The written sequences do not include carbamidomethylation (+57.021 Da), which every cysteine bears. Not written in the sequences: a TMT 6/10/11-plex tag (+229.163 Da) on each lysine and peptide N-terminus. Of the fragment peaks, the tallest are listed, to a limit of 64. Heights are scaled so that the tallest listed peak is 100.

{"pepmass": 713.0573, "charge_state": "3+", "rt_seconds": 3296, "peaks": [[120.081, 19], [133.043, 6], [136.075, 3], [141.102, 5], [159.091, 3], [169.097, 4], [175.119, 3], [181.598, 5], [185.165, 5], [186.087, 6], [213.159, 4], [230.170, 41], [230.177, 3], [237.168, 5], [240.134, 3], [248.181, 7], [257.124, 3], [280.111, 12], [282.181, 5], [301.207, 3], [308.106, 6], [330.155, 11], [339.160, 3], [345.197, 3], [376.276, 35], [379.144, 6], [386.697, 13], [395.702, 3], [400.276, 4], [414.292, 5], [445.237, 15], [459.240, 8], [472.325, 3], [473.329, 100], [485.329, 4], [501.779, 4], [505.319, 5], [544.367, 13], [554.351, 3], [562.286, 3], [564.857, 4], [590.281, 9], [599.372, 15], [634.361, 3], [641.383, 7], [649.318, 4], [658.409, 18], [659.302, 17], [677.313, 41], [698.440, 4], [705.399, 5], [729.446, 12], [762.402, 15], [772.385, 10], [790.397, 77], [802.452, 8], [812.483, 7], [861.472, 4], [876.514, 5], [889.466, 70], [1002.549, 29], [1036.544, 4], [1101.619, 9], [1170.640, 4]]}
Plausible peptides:
1. DNMSIVLVCFANAPK (near certain)
Mods: only the fixed ones; Chemical formula: C89[13C]8H159N21[15N]2O26S2; Monoisotopic mass: 2136.1477 Da; Mass error: +1.1 ppm; Organism: Rattus norvegicus; Residues whose order the peaks leave open: none
Marked peaks: 473.329 is y2; 790.397 is b5; 889.466 is b6; 677.313 is b4; 230.170 is cleaved tag; 376.276 is y1; 1002.549 is b7; 120.081 is F immonium; 658.409 is y4; 659.302 is b4-H2O; 762.402 is a5; 544.367 is y3; 280.111 is int(CF-CO); 729.446 is y5; 772.385 is b5-H2O; 1101.619 is b8; 590.281 is b3; 459.240 is b2; 641.383 is y4-NH3; 186.087 is int(AN); 379.144 is int(CFA); 308.106 is int(CF); 133.043 is C(cam) immonium; 141.102 is int(AP-CO); 876.514 is y6; 185.165 is int(IV-CO); 237.168 is y2++; 649.318 is a4; 861.472 is a6; 169.097 is int(AP); 213.159 is int(IV); 1036.544 is y7; 345.197 is b1; 562.286 is a3; 257.124 is int(ANA)

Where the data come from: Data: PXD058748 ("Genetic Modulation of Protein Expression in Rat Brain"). The sample is from Rattus norvegicus. The protease here was trypsin. MS/MS on Orbitrap Fusion, fragmentation by HCD.